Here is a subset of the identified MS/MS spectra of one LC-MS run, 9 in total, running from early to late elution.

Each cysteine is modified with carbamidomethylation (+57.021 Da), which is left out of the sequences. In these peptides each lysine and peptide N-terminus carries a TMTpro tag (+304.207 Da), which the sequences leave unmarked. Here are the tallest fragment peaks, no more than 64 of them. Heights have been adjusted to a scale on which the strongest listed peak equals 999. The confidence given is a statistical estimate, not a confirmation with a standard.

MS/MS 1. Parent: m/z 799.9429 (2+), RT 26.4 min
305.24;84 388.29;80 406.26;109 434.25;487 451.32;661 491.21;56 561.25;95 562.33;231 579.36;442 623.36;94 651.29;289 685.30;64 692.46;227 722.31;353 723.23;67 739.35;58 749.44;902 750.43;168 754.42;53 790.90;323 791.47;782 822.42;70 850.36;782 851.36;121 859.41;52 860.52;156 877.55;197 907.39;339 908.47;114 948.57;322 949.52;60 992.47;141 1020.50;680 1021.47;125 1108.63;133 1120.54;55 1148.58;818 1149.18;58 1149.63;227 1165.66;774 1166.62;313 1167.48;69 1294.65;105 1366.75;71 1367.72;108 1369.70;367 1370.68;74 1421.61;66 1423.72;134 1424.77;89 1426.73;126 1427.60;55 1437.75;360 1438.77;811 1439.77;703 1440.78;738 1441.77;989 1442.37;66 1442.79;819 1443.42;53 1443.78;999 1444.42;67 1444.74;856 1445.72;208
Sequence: EGCAQGLQK (near certain)
Peaks accounted for: [(451.32, "y1"), (579.36, "y2"), (692.46, "y3"), (749.44, "y4"), (877.55, "y5"), (948.57, "y6"), (1108.63, "y7"), (1165.66, "y8"), (434.25, "b1"), (491.21, "b2"), (651.29, "b3"), (722.31, "b4"), (850.36, "b5"), (907.39, "b6"), (1020.50, "b7"), (1148.58, "b8"), (562.33, "y2-NH3"), (860.52, "y5-NH3"), (406.26, "a1"), (623.36, "a3"), (822.42, "a5"), (992.47, "a7"), (1120.54, "a8"), (790.90, "p-H2O++"), (723.23, "b4 isotope"), (750.43, "y4 isotope"), (851.36, "b5 isotope"), (908.47, "b6 isotope"), (949.52, "y6 isotope"), (1021.47, "b7 isotope"), (1166.62, "y8 isotope")]

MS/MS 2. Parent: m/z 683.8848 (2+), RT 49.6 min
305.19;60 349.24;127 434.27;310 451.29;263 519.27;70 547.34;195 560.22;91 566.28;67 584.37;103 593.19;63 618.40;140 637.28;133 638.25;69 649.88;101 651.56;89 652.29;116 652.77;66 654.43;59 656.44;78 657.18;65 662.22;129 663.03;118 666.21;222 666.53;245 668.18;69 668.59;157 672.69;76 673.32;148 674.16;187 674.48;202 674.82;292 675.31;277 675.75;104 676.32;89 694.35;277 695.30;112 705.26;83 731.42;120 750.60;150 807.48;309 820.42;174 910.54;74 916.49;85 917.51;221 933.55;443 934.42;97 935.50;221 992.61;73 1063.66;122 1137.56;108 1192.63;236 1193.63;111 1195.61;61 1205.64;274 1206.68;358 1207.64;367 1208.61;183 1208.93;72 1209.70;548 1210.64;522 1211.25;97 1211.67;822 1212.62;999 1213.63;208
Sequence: ELFIQQER (near certain)
Peaks accounted for: [(560.22, "y4"), (673.32, "y5"), (820.42, "y6"), (933.55, "y7"), (434.27, "b1"), (547.34, "b2"), (694.35, "b3"), (807.48, "b4"), (935.50, "b5"), (1063.66, "b6"), (1192.63, "b7"), (656.44, "y5-NH3"), (916.49, "y7-NH3"), (917.51, "b5-H2O"), (519.27, "a2"), (666.53, "a3"), (674.82, "p-H2O++"), (695.30, "b3 isotope"), (934.42, "y7 isotope"), (1193.63, "b7 isotope")]

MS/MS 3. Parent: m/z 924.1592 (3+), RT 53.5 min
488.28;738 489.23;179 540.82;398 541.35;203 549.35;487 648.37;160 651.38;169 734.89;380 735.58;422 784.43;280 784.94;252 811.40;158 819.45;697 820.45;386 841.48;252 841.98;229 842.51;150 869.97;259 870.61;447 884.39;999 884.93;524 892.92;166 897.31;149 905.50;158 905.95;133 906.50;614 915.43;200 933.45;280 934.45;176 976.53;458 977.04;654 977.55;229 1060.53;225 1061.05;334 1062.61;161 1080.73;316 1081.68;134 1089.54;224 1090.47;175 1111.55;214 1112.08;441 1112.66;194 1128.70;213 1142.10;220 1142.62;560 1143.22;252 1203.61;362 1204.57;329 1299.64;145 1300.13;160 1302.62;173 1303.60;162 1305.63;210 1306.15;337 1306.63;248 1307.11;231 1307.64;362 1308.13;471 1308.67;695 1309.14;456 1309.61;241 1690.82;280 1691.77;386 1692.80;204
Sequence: EDVKPYQVNGVNPAYPESR (near certain)
Peaks accounted for: [(488.28, "y4"), (651.38, "y5"), (819.45, "y7"), (933.45, "y8"), (1089.54, "y10"), (1203.61, "y11"), (1302.62, "y12"), (1690.82, "y15"), (1112.08, "y17++"), (549.35, "b2"), (648.37, "b3"), (1080.73, "b4"), (540.82, "b4++"), (734.89, "b7++"), (784.43, "b8++"), (841.48, "b9++"), (869.97, "b10++"), (977.04, "b12++"), (1061.05, "b14++"), (1142.62, "b15++"), (915.43, "y8-H2O"), (489.23, "y4 isotope"), (820.45, "y7 isotope"), (934.45, "y8 isotope"), (1081.68, "b4 isotope"), (1090.47, "y10 isotope"), (1204.57, "y11 isotope"), (1303.60, "y12 isotope")]

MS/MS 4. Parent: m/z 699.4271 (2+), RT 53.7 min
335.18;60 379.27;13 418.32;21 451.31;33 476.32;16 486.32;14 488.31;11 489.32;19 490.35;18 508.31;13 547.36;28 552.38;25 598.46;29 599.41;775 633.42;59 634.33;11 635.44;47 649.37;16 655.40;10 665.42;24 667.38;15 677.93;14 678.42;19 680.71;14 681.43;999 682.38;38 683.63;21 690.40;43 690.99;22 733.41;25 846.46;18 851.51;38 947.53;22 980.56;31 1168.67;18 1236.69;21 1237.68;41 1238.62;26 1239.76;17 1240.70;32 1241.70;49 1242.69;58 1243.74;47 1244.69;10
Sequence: LEGELTK (very likely)
Peaks accounted for: [(451.31, "y1"), (552.38, "y2"), (665.42, "y3"), (851.51, "y5"), (980.56, "y6"), (418.32, "b1"), (547.36, "b2"), (733.41, "b4"), (846.46, "b5"), (947.53, "b6"), (690.40, "p-H2O++")]

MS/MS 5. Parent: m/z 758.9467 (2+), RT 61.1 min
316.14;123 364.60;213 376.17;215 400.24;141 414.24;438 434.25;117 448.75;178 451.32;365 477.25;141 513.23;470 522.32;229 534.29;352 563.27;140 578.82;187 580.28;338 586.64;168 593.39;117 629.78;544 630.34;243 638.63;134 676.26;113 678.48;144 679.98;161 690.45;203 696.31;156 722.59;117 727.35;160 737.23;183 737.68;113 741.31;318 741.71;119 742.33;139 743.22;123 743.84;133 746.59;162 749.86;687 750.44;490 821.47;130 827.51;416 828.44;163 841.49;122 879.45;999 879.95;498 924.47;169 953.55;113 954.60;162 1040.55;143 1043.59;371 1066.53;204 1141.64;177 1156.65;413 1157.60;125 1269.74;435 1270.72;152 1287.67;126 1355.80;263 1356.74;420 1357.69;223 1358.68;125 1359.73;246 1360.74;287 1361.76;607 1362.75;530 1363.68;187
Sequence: EEIYNLK (very likely)
Peaks accounted for: [(451.32, "y1"), (678.48, "y3"), (841.49, "y4"), (954.60, "y5"), (434.25, "b1"), (563.27, "b2"), (676.26, "b3"), (953.55, "b5"), (1066.53, "b6"), (821.47, "b4-H2O"), (749.86, "p-H2O++")]

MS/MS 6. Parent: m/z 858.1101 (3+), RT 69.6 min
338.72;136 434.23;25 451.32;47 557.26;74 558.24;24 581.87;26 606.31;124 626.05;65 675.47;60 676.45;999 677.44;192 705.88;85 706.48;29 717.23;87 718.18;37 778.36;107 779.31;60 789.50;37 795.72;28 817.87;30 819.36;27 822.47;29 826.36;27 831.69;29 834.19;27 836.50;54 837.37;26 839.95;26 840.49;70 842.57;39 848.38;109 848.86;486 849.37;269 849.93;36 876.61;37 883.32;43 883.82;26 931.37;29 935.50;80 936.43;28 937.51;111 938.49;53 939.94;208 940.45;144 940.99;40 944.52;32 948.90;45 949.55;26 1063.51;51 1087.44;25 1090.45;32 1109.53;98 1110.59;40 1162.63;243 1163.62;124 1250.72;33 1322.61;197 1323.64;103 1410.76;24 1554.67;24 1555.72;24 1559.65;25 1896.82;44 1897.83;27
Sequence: EADTDVQVCPNYSIPQK (near certain)
Peaks accounted for: [(451.32, "y1"), (676.45, "y3"), (338.72, "y3++"), (789.50, "y4"), (876.61, "y5"), (1250.72, "y8"), (626.05, "y8++"), (1410.76, "y9"), (705.88, "y9++"), (836.50, "b5"), (935.50, "b6"), (1063.51, "b7"), (1162.63, "b8"), (581.87, "b8++"), (1322.61, "b9"), (848.86, "b12++"), (1896.82, "b14"), (948.90, "b14++"), (839.95, "b12-H2O++"), (939.94, "b14-H2O++"), (677.44, "y3 isotope"), (837.37, "b5 isotope"), (936.43, "b6 isotope"), (1163.62, "b8 isotope"), (1323.64, "b9 isotope"), (1897.83, "b14 isotope")]

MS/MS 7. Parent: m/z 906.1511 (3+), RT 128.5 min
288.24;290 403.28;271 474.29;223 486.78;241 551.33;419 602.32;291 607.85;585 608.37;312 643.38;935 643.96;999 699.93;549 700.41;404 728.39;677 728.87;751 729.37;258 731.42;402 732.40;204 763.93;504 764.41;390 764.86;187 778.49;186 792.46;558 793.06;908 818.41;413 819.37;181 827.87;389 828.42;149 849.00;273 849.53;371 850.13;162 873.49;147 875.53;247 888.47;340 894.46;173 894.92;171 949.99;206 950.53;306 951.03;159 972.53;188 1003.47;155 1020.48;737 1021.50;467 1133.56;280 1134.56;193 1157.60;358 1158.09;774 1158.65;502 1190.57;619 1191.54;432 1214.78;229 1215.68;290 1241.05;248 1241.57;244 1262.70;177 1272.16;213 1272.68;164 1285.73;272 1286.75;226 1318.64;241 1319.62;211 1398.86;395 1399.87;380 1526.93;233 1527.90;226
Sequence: AQLQQVELALGAGLDSSEQADLR (near certain)
Peaks accounted for: [(288.24, "y2"), (403.28, "y3"), (474.29, "y4"), (602.32, "y5"), (731.42, "y6"), (818.41, "y7"), (1020.48, "y9"), (1133.56, "y10"), (1190.57, "y11"), (1318.64, "y13"), (873.49, "b5"), (972.53, "b6"), (486.78, "b6++"), (1214.78, "b8"), (1285.73, "b9"), (1398.86, "b10"), (728.87, "b11++"), (1526.93, "b12"), (763.93, "b12++"), (792.46, "b13++"), (849.00, "b14++"), (949.99, "b16++"), (1158.09, "b20++"), (1272.16, "b22++"), (888.47, "y8-NH3"), (1003.47, "y9-NH3"), (1262.70, "b22-H2O++"), (732.40, "y6 isotope"), (819.37, "y7 isotope"), (1021.50, "y9 isotope"), (1134.56, "y10 isotope"), (1191.54, "y11 isotope"), (1286.75, "b9 isotope"), (1319.62, "y13 isotope"), (1399.87, "b10 isotope"), (1527.90, "b12 isotope")]

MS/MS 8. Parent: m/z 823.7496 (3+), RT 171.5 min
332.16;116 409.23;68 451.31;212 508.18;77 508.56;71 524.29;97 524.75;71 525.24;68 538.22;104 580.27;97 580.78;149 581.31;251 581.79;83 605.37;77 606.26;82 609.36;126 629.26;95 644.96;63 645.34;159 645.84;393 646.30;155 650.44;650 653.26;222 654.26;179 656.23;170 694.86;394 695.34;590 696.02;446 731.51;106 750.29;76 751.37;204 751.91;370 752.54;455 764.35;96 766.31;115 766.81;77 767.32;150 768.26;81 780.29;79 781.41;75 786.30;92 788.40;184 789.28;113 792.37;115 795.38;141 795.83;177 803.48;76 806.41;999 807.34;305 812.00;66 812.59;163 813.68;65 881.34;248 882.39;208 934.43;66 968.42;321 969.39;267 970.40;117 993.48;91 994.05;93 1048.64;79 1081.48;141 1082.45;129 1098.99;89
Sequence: GQTVEDLLEVLSDIDEM[+15.9949]SR (very likely)
Peaks accounted for: [(409.23, "y3"), (538.22, "y4"), (653.26, "y5"), (766.31, "y6"), (881.34, "y7"), (968.42, "y8"), (1081.48, "y9"), (934.43, "b6"), (645.84, "b9++"), (695.34, "b10++"), (751.91, "b11++"), (795.38, "b12++")]

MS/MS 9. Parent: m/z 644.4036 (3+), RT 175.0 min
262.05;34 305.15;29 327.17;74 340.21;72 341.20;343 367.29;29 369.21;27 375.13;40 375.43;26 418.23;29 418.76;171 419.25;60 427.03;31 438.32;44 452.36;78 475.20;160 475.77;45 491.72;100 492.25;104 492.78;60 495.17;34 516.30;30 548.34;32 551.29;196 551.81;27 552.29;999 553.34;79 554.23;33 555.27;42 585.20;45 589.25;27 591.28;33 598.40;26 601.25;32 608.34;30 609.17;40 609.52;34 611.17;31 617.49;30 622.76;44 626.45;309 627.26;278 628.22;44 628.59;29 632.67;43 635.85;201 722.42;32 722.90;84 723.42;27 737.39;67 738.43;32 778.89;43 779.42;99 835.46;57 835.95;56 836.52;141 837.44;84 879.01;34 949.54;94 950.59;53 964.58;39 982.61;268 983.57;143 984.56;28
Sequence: TLAFVIPVVQALLSR (very likely)
Peaks accounted for: [(262.05, "y2"), (375.13, "y3"), (982.61, "y9"), (492.25, "y9++"), (548.34, "y10++"), (737.39, "b4"), (836.52, "b5"), (418.76, "b5++"), (949.54, "b6"), (722.90, "b11++"), (779.42, "b12++"), (738.43, "b4 isotope"), (837.44, "b5 isotope"), (950.59, "b6 isotope"), (983.57, "y9 isotope")]

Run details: The specimen is from Homo sapiens. Experimental condition: strain: Ramos; material: cells; extract: streptavidin enrichment of probe-labelled proteins (protein-directed ABPP); method: TMT multiplex, MS3, Orbitrap; multiplexed conditions: DMSO or competitors FWG-1A, FWG-1B, FWG-2A, FWG-2B (50 µM, 3 h) followed by alkyne probes FWG-3A, FWG-3B, FWG-4A, FWG-4B (10 µM, 1 h); fraction: 06. The proteins had been digested by trypsin. Fragmentation mode: CID. Low-resolution MS/MS; allow 0.5 m/z on fragment masses.